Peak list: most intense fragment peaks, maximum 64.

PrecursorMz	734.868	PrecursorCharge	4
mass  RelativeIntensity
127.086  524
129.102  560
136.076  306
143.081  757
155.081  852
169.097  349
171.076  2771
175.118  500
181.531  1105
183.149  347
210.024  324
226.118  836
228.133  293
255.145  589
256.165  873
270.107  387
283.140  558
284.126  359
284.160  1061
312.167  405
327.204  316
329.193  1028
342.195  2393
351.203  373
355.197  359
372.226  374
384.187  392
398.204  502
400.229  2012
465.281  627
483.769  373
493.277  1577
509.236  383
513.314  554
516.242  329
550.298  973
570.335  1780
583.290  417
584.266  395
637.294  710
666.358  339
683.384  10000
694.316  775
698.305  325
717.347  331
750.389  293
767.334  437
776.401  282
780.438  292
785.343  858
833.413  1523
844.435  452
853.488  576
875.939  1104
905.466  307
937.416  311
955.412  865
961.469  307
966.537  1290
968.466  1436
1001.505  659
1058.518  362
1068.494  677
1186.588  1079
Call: GPAGPIGP(+15.99)P(+15.99)GPAGQPGDKGEGGSP(+15.99)GLP(+15.99)GIAGPR
Certainty: tentative
Other contenders: GPAGPIGPP(+15.99)GP(+15.99)AGQPGDKGEGGSP(+15.99)GLP(+15.99)GIAGPR [speculative]
Localization is not certain.
Measured neutral mass: 2935.443 Da
Matched peaks, taking the likeliest candidate:
683.384 y7
171.076 int(GP(+15.99))
342.195 y7^2
400.229 y4
570.335 y6
493.277 b6
833.413 b10
966.537 y10
875.939 y19^2
1186.588 b14
284.160 int(IGP(+15.99))
329.193 y3
550.298 b7
155.081 b2
226.118 b3
143.081 int(GP(+15.99)-CO)
1001.505 b12
465.281 a6
255.145 y2-NH3
853.488 y9
283.140 b4
513.314 y5
127.086 a2
398.204 int(PGDK)
175.118 y1
312.167 y3-NH3
584.266 int(PGDKGE)
270.107 int(PGD)
509.236 int(P(+15.99)P(+15.99)GPAG)
483.769 y10^2
1058.518 b13
284.126 int(GP(+15.99)P(+15.99))
355.197 int(P(+15.99)GIA)
169.097 int(PA)
666.358 y7-NH3

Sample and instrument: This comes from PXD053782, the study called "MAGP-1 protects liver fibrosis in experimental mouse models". The sample derives from Mus musculus. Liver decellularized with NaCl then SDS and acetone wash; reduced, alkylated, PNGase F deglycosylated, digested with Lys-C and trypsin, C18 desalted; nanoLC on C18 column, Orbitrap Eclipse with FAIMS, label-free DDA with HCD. Recorded for this sample: material: liver extracellular matrix scaffold; genotype: wild type (Mfap2+/+ littermate); treatment: carbon tetrachloride (CCl4) injection; time: 8 weeks of CCl4; extract: decellularized insoluble matrix, in-solution digest. The digesting enzyme was trypsin. Note that fragmentation was by HCD.